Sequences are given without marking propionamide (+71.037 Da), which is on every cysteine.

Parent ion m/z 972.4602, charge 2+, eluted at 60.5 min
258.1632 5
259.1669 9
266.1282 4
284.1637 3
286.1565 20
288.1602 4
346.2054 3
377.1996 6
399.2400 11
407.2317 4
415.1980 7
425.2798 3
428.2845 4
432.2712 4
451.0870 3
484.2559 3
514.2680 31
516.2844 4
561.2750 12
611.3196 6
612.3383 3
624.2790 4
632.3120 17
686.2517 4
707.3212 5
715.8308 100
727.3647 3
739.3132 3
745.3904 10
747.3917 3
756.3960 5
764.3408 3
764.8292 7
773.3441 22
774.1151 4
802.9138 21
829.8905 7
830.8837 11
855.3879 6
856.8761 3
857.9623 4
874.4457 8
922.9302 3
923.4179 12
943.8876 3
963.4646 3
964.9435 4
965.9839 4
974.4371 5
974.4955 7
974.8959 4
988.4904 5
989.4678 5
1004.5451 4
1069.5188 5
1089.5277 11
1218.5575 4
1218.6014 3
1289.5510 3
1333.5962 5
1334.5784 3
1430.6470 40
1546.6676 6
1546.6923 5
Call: VWLDPN[Deamidated]ETNEIANANSR
Conf.: very high
Molecular formula: C82H126N24O31
Precursor error: +1.9 ppm
Explained intensity: 64%
Taxon: Homo sapiens
Order not fixed by the main ion series: N13-R17
Labelled peaks:
561.28	y5
632.31	y6
745.39	y7
874.45	y8
988.49	y9
1089.53	y10
1218.56	y11
1333.60	y12
1430.65	y13
715.83	y13 2+
773.34	y14 2+
829.89	y15 2+
922.93	y16 2+
286.16	b2
399.24	b3
514.27	b4
611.32	b5
855.39	b7
707.32	y13-NH3 2+
764.34	y14-H2O 2+
764.83	y14-NH3 2+
258.16	a2
963.46	prec-H2O 2+
415.20	internal-WLD

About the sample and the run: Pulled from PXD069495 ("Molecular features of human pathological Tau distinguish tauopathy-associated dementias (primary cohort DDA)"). The sample comes from Homo sapiens. Enzyme used for proteolysis: trypsin. The experiment used timsTOF Pro as its mass spectrometer.